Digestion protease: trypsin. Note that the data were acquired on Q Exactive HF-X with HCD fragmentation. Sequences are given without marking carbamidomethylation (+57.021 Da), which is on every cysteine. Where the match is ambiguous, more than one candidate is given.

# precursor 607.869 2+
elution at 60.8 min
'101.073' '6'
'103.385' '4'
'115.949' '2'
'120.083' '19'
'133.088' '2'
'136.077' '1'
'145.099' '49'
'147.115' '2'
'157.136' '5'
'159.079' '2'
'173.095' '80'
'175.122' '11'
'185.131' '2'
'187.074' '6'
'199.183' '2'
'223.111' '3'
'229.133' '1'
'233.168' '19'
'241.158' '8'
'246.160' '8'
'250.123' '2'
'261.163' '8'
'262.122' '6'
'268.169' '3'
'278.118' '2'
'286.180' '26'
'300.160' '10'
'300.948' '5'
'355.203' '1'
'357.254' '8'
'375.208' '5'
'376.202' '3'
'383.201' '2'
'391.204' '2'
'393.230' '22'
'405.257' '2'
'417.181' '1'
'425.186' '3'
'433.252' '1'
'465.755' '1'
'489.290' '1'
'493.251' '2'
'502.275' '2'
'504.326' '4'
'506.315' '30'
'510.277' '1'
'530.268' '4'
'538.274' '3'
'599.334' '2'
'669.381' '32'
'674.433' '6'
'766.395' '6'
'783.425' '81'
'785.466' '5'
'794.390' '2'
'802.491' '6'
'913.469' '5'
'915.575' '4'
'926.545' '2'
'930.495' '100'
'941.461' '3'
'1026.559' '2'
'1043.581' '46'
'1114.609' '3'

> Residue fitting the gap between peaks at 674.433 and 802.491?
They sit 128.058 apart, and that matches glutamine (Q) (residue mass 128.059).

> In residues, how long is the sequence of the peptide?
11 amino acid residues.

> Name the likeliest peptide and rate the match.
DALIQGIFPLK
Estimated confidence: 99%

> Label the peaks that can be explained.
147.115: y1
357.254: y3
504.326: y4
674.433: y6
802.491: y7
915.575: y8
187.074: b2
300.160: b3
785.466: y7-NH3
159.079: a2
101.073: immonium Q
120.083: immonium F
Likely co-fragmented peptide: TALFNYLFAR [z=2] - b2 173.095, y1 175.122, y2 246.160, b3 286.180, y3 393.230, b4 433.252, y4 506.315, y5 669.381, y6 783.425, y7 930.495, y8 1043.581